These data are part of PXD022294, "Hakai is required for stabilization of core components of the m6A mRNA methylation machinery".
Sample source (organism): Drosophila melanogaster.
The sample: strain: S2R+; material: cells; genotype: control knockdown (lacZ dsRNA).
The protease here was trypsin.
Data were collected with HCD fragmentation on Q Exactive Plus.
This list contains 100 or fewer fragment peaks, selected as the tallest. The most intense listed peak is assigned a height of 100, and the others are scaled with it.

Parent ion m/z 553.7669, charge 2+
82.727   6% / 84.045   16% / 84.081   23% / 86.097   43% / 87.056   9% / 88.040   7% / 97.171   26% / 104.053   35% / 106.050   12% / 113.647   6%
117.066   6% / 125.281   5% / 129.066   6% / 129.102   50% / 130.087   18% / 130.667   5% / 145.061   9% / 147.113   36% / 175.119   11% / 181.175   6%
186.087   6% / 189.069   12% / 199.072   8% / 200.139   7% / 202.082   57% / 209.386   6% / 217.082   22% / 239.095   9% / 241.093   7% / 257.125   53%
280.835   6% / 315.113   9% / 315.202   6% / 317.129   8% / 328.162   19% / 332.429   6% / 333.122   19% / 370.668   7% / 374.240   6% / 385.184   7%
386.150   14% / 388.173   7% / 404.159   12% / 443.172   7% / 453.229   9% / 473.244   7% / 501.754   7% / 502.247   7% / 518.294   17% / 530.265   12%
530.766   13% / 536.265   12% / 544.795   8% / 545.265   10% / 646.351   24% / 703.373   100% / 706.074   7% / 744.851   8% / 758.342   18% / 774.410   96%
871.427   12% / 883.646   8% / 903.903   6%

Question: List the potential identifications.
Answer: SGGMAGGAGSGAVK
Estimated probability: 0.99

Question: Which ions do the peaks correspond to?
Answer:
imm. K-NH3 84.081
imm. M 104.053
a2+ 117.066
AG internal 129.066
y1-H2O+ 129.102
y1-NH3+ 130.087
b2+ 145.061
y1+ 147.113
AGG internal 186.087
GM internal 189.069
b3+ 202.082
AGGA internal 257.125
b4-H2O+ 315.113
GGMA internal 317.129
b4+ 333.122
y4+ 374.240
b5-H2O+ 386.150
b5+ 404.159
b6-H2O+ 443.172
y11++ 453.229
y6+ 518.294
y8+ 646.351
y9+ 703.373
y10+ 774.410

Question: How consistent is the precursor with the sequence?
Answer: Taking 553.7666 as the calculated m/z, the error equals +0.6 ppm.

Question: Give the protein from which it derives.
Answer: Uncharacterized protein DmX (Rbcn-3A, Q24593), residues 1859 to 1872.

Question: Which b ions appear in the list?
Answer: b2, b3, b4 and b5.

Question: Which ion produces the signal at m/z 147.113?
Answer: That's y1+ at m/z 147.113, in other words the last residue (K), charge 1+.